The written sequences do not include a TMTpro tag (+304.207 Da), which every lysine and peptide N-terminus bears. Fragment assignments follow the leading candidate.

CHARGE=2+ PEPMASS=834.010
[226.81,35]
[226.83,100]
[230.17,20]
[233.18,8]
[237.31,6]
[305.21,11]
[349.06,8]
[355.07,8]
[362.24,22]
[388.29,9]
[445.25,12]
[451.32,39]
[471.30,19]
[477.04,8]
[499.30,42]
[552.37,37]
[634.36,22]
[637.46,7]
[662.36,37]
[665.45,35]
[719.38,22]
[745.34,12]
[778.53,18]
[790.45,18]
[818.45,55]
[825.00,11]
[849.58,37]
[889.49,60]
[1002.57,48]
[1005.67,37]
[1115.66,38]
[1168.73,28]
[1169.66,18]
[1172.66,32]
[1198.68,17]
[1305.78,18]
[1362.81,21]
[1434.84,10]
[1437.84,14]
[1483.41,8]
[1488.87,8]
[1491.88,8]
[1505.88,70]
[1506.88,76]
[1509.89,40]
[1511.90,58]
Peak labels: y1 = 451.32, y2 = 552.37, y3 = 665.45, y4 = 778.53, y5 = 849.58, y7 = 1005.67, y8 = 1168.73, y9 = 1305.78, b1 = 362.24, b2 = 499.30, b3 = 662.36, b4 = 719.38, b5 = 818.45, b6 = 889.49, b6^2 = 445.25, b7 = 1002.57, b8 = 1115.66, b9-H2O = 1198.68, a2 = 471.30, a3 = 634.36, a5 = 790.45, prec-H2O^2 = 825.00, intact tag = 305.21
Assignment: GHYGVALLTK (99%)
PTMs: only the fixed ones
Elemental formula: C65[13C]14H129N15[15N]4O19
Monoisotopic mass: 1666.0063 Da
Share of listed intensity explained: 54%
Order not fixed by the main ion series: none

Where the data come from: Peptides were produced with trypsin as the protease. The experiment used Orbitrap Fusion Lumos as its mass spectrometer.